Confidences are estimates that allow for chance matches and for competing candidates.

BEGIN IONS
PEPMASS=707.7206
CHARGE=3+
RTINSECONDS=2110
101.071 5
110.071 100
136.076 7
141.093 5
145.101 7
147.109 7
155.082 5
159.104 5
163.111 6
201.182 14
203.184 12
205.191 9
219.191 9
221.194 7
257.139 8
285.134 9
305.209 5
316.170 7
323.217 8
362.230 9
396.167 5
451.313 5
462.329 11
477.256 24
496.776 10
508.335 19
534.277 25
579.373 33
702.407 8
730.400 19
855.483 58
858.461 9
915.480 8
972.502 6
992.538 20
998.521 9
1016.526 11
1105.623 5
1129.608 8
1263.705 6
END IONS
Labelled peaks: none made
Peptide: no confident match
Measured neutral mass: 2120.140 Da

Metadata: Organism of origin: Capra hircus. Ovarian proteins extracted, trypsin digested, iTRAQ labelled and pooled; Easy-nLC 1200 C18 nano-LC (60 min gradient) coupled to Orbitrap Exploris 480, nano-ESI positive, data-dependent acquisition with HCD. The sample: strain: Anhui white goat; material: ovary; itraq mix: prepubertal and pubertal ovaries. Cleaved with trypsin.